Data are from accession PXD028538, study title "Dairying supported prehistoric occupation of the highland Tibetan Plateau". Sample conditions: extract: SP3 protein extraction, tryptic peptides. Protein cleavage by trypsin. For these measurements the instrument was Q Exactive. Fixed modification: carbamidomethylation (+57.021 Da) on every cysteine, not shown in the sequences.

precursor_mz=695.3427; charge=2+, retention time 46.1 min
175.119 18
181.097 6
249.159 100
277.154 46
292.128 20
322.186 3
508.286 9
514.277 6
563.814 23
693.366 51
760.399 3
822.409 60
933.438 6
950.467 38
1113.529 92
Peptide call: YIYQEGQSVFR - 99%
Precursor error: -1.2 ppm; Explained intensity: 92%; Cleavages seen: 7 of 10; Measured neutral mass: 1388.671 Da; Order taken from the database: Y1-I2, G6-Q7, S8-V9
Marked peaks: y1 175.119 | a2 249.159 | b2 277.154 | YQ internal 292.128 | y2 322.186 | y4 508.286 | y6 693.366 | y7 822.409 | y8-NH3 933.438 | y8 950.467 | y9 1113.529